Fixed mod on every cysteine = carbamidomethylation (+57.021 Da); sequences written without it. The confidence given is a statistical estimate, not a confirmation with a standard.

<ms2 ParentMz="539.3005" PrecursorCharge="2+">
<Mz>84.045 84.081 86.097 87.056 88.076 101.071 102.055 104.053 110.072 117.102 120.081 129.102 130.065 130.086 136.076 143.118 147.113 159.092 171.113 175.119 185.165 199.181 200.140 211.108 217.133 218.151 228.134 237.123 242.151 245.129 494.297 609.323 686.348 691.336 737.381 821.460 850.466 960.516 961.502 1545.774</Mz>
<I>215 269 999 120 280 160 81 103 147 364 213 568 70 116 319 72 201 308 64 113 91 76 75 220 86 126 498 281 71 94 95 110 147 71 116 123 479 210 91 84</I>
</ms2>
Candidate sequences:
* VQLQDYLAK	confident
PTMs: none; Theoretical neutral mass: 1076.5866 Da; Explained intensity: 62%; Protein: Uncharacterized protein (NEMVEDRAFT_v1g248130, A7SYQ0); Protein's organism: Nematostella vectensis; Order not fixed by the main ion series: V1-Q2, Y6-L7
Fragment annotation: 84.045 = Imm-Q-NH3, 84.081 = Imm-K-NH3, 86.097 = Imm-L/I, 101.071 = Imm-Q, 129.102 = y1-H2O, 130.086 = y1-NH3, 136.076 = Imm-Y, 147.113 = y1, 200.140 = a2, 211.108 = b2-NH3, 218.151 = y2, 228.134 = b2, 242.151 = int. QL, 494.297 = y4, 609.323 = y5, 737.381 = y6, 850.466 = y7, 960.516 = y8-H2O, 961.502 = y8-NH3

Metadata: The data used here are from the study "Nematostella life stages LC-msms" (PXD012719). Biological source: Nematostella vectensis. Proteolysis: trypsin. Mass spectrometer: Q Exactive. Processing: isotope clusters collapsed and converted to charge 1; other peaks left as measured.